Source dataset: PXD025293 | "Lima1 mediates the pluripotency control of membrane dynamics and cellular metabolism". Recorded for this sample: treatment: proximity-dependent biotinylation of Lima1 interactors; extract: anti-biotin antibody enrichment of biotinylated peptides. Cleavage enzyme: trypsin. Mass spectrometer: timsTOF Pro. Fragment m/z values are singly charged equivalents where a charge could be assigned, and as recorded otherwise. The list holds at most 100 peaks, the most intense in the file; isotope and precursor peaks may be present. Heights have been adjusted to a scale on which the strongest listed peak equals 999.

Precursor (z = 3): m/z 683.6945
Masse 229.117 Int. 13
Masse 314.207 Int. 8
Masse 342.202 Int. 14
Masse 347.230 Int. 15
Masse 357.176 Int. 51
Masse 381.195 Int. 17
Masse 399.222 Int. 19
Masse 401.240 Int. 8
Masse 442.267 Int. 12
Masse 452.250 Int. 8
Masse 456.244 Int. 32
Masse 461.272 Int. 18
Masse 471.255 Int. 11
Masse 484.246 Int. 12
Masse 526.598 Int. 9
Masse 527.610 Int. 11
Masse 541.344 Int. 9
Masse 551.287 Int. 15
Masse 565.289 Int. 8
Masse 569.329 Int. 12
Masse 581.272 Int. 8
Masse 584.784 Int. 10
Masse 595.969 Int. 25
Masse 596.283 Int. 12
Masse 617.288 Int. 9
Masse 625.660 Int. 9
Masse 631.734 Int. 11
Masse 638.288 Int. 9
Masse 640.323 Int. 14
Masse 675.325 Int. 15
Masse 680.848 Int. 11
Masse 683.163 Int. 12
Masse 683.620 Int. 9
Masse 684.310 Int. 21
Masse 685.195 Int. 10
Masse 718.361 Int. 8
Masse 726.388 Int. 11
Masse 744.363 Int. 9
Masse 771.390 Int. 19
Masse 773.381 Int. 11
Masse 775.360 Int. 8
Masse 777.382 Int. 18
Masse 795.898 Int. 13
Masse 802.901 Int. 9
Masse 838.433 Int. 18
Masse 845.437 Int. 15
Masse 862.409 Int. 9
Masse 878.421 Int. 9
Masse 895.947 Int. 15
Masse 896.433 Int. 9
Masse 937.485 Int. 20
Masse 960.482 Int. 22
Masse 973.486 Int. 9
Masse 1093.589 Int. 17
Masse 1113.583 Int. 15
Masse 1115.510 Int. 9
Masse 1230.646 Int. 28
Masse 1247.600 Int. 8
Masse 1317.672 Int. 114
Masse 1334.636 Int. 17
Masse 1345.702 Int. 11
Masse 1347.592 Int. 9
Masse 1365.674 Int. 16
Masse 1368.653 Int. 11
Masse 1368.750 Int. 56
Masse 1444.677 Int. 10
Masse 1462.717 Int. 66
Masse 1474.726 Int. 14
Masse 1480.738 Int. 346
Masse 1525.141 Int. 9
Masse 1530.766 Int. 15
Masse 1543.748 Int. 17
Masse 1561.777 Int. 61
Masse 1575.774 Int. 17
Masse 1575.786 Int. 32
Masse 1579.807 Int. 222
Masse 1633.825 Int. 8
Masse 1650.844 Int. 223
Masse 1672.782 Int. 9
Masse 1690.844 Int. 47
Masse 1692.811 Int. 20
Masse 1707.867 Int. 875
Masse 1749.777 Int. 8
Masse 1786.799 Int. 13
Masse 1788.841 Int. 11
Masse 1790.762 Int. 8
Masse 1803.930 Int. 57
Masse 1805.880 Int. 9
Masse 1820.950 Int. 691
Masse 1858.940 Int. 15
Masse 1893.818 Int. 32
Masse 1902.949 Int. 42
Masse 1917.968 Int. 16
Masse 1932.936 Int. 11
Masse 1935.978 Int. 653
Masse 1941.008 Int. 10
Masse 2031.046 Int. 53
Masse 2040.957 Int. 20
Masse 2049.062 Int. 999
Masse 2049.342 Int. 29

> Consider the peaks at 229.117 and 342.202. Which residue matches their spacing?
Subtraction gives 113.085, which matches the residue mass of leucine or isoleucine (L/I) (113.084).

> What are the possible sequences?
IDIGAVYSHRPNQHNTVK (firm)

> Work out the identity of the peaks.
347.230  y(3)+
461.272  y(4)+
726.388  y(6)+
937.485  y(8)+
1093.589  y(9)+
1230.646  y(10)+
1317.672  y(11)+
1480.738  y(12)+
1579.807  y(13)+
1650.844  y(14)+
1707.867  y(15)+
1820.950  y(16)+
1935.978  y(17)+
229.117  b(2)+
342.202  b(3)+
399.222  b(4)+
569.329  b(6)+
1902.949  b(17)+
1462.717  y(12)-H2O+
1633.825  y(14)-NH3+
1690.844  y(15)-NH3+
845.437  y(15)-H2O++
1803.930  y(16)-NH3+
1917.968  y(17)-H2O+
452.250  b(5)-H2O+
314.207  a(3)+
2049.062  precursor+
357.176  internal DIGA

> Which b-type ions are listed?
b2, b3, b4, b6 and b17.

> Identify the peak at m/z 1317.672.
m/z: 1317.672 | Ion: y(11)+ | Description: the last 11 residues (SHRPNQHNTVK), charge 1+

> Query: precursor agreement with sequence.
Compared with the calculated m/z (683.6923), the error amounts to +3.2 ppm.